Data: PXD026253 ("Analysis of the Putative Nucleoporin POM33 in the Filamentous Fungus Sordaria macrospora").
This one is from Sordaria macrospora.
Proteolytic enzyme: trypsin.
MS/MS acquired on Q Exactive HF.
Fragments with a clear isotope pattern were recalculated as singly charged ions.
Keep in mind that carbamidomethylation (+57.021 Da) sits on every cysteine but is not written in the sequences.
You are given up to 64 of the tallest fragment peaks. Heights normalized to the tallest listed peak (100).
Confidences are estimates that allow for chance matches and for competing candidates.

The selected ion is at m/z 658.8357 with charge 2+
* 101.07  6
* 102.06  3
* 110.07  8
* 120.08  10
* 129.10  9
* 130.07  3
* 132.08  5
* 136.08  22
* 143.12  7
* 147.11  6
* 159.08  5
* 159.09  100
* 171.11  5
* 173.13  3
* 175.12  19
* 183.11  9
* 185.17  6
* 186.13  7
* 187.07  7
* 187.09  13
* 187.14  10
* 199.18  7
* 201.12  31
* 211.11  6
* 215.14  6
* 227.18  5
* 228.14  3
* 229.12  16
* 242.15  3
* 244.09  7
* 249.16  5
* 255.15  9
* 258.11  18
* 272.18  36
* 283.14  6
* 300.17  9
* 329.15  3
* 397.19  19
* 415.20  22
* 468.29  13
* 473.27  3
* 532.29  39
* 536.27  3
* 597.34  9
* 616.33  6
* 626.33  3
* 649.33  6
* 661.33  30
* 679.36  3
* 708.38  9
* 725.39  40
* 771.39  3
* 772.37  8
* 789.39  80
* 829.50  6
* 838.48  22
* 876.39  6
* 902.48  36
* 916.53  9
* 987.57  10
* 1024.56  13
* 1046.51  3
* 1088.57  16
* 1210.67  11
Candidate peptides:
1. EVWIQEPM[+15.9949]LR, probability 99%
Formula: C59H93N15O17S
Precursor error: -2.0 ppm
Matched intensity: 69%
From protein: RGS domain-containing protein (SMACR_02882, A0A8S8ZIM5)
Taxon: Sordaria macrospora
Precursor neutral mass: 1315.657 Da
Residues the ladder does not order: E1-V2, P7-L9
Assigned peaks: {"y1": 175.12, "y4": 532.29, "y5": 661.33, "y6": 789.39, "y7": 902.48, "y8": 1088.57, "b2": 229.12, "b3": 415.20, "y4-64": 468.29, "y6-64": 725.39, "y6-18": 771.39, "y6-17": 772.37, "y7-64": 838.48, "y8-64": 1024.56, "y8-17(2+)": 536.27, "b2-18": 211.11, "b3-18": 397.19, "a1": 102.06, "a2": 201.12, "internal IQ": 242.15, "internal QE": 258.11, "internal WI-28": 272.18, "internal WI": 300.17, "imm Q": 101.07, "imm W": 159.09}